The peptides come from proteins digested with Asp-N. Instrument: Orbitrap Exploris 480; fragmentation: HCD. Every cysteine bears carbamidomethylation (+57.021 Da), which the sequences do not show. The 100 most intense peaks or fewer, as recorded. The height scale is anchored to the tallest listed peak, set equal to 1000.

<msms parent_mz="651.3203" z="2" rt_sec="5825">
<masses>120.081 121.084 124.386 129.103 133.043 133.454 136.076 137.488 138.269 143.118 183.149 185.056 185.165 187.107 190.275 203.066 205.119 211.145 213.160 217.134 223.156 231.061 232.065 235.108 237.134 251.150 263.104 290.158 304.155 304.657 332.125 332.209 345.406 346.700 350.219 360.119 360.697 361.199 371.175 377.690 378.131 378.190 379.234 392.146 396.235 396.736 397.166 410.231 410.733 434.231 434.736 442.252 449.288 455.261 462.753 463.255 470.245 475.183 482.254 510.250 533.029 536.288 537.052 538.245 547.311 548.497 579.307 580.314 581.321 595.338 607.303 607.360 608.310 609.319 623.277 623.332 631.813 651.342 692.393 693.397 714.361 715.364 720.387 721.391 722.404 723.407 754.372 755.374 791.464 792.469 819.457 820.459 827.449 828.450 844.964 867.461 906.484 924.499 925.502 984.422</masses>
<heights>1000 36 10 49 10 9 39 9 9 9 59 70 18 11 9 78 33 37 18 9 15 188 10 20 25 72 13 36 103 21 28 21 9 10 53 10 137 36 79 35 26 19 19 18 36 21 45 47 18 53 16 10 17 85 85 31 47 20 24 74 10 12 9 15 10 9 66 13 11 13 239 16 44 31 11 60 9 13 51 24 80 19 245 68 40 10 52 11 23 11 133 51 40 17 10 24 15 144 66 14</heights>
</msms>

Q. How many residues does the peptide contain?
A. A total of 11 residues.

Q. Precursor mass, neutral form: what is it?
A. 1300.626 Da, which is the difference m/z − 1.00728 multiplied by 2.

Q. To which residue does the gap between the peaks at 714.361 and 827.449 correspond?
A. Between the peaks lies a gap of 113.088, matching leucine or isoleucine (L/I), for which the residue mass is 113.084.

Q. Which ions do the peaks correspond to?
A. F immonium at 120.081, F immonium 13C at 121.084, C(cam) immonium at 133.043, internal PL-CO at 183.149, internal LV-CO at 185.165, y2-H2O at 187.107, a2 at 203.066, y2 at 205.119, internal PL at 211.145, internal LV at 213.160, internal HL-CO at 223.156, b2 at 231.061, b2 13C at 232.065, internal DF-CO at 235.108, internal VH at 237.134, internal HL at 251.150, internal DF at 263.104, internal VHL at 350.219, b3-H2O at 360.119, internal PLC at 371.175, b3 at 378.131, internal CVH at 397.166, internal VHLV at 449.288, y4 at 455.261, y8^2+ at 462.753, y8^2+ 13C at 463.255, internal PLCV at 470.245, b4 at 475.183, internal LCVH at 510.250, y9^2+ at 536.288, internal PLCVH at 607.303, internal PLCVH 13C at 608.310, y6 at 714.361, y6 13C at 715.364, internal PLCVHL at 720.387, internal PLCVHL 13C at 721.391, y7 at 827.449, y7 13C at 828.450, y8-H2O at 906.484, y8 at 924.499, y8 13C at 925.502, b8 at 984.422

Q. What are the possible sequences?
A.
  DDFPLCVHLVS (0.90)

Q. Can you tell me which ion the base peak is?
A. Identity of m/z 120.081: F immonium - the immonium ion of phenylalanine.

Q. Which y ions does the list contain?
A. y2, y4, y6, y7, y8 and y9.